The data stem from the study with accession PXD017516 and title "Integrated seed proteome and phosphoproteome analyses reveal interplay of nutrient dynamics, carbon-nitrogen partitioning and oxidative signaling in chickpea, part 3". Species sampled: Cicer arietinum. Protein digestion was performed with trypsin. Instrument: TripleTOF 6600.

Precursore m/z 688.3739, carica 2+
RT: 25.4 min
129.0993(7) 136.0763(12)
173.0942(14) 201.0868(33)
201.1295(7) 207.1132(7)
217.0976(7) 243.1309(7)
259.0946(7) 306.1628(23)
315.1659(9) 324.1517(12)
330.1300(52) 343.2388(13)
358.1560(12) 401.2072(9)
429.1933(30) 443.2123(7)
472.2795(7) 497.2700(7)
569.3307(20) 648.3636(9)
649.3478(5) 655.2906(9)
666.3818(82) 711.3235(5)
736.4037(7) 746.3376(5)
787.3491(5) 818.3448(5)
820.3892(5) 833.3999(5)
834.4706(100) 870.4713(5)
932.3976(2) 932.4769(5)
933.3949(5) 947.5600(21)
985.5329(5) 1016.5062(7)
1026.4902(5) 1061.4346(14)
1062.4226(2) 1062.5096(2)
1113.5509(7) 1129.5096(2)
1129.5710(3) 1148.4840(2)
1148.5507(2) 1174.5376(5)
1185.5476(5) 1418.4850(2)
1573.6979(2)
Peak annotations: 343.2388 [y3 +PVK]; 472.2795 [y4 +E]; 569.3307 [y5 +P]; 666.3818 [y6 +P]; 834.4706 [y8 +PA]; 947.5600 [y9 +L]; 201.0868 [b2 +AE]; 330.1300 [b3 +E]; 429.1933 [b4 +V]; 648.3636 [y6-H2O]; 649.3478 [y6-NH3]; 173.0942 [a2]; 259.0946 [internal-EE]
Likeliest peptide: AEEVLPAPPEPVK [99%]
Elemental formula: C63H102N14O20; Calculated mass: 1374.7395 Da; Matched intensity: 61%; Bond coverage: 8 of 12; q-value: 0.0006; From protein: Protein argonaute 4-like isoform X1 (LOC101510486, A0A3Q7YFN1); Residues: 55-67; Organism: Cicer arietinum; Order not shown by the fragments: A1-E2, P6-A7, P11-K13